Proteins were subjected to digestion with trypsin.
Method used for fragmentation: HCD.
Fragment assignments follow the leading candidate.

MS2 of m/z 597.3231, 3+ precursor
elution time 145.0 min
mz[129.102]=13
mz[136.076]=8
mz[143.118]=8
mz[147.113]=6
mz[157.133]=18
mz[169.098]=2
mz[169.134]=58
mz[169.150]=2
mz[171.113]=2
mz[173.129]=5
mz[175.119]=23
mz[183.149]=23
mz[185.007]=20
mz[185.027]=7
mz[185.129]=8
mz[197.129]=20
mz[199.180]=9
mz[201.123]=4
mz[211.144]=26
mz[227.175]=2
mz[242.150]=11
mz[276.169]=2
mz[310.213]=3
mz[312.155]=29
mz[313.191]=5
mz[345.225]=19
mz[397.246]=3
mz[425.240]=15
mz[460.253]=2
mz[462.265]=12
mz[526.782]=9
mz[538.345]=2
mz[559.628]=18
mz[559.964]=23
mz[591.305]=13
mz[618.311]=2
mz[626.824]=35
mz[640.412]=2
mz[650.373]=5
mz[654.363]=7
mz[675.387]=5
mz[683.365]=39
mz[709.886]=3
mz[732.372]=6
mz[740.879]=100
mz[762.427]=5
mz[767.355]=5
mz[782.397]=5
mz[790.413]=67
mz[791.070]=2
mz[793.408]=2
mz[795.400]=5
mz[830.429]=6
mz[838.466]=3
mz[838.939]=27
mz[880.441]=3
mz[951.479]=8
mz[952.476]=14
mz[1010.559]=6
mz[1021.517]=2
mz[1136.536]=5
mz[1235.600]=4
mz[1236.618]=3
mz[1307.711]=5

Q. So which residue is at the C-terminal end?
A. It is arginine (R).

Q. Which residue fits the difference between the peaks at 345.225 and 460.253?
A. The separation is 115.028, consistent with aspartate (D) at residue mass 115.027.

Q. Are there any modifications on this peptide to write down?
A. None to report.

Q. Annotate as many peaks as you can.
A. y1+ (175.119), y3+ (345.225), y4+ (460.253), y8++ (462.265), y9++ (526.782), y10++ (591.305), y11++ (626.824), y12++ (683.365), y13++ (740.879), y14++ (790.413), y15++ (838.939), y15+++ (559.628), b2+ (211.144), b3+ (310.213), b4+ (425.240), y7-NH3+ (793.408), y11-NH3++ (618.311), y13-NH3++ (732.372), y15-NH3++ (830.429), a2+ (183.149), a4+ (397.246), int LG-CO (143.118), int LA-CO (157.133), int PV-CO (169.134), int LG (171.113), int LA (185.129), int PV (197.129), int PVD (312.155), y15+++ 13C (559.964)

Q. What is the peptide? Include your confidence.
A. LPVDLAEELGHRDVAR
Probability correct: 0.99